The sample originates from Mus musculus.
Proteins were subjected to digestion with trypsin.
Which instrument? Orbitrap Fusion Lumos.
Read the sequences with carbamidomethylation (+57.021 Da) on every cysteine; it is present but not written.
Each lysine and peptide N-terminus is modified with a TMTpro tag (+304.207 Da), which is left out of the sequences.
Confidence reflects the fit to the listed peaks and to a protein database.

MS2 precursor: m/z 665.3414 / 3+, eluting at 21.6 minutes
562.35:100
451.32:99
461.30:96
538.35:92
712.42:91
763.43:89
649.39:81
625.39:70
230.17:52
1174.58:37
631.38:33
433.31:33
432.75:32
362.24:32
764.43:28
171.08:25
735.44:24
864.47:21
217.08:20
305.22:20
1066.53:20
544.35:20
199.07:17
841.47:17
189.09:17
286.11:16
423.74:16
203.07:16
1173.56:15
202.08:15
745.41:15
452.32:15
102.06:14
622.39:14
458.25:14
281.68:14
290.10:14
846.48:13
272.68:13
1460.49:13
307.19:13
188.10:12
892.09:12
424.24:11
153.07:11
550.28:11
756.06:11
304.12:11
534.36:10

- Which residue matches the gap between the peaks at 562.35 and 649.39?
  Gap: 87.04 | Match: serine (S) | Residue mass: 87.03

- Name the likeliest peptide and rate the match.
  GVTSNTSDSESSSK
Match confidence: good, 90%
Lower-ranked matches: none in contention

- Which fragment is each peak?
  102.06 imm. E; 171.08 int. TS-H2O; 189.09 int. TS; 199.07 int. SE-H2O; 202.08 int. SN; 203.07 int. SD; 217.08 int. SE; 286.11 int. TSD-H2O; 290.10 int. SDS; 304.12 int. TSD; 305.22 whole tag; 362.24 b1+; 433.31 a2+; 451.32 y1+; 461.30 b2+; 534.36 a3+; 538.35 y2+; 544.35 b3-H2O+; 562.35 b3+; 625.39 y3+; 631.38 b4-H2O+; 649.39 b4+; 712.42 y4+; 745.41 b5-H2O+; 763.43 b5+; 841.47 y5+; 846.48 b6-H2O+; 864.47 b6+; 1066.53 b8+

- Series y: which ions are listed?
  y1, y2, y3, y4 and y5.

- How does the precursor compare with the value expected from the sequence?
  Theoretical m/z 665.3438; mass error -3.7 ppm.

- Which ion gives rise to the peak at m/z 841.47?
  The peak at m/z 841.47 comes from y5+, that is, the last 5 residues (ESSSK), charge 1+.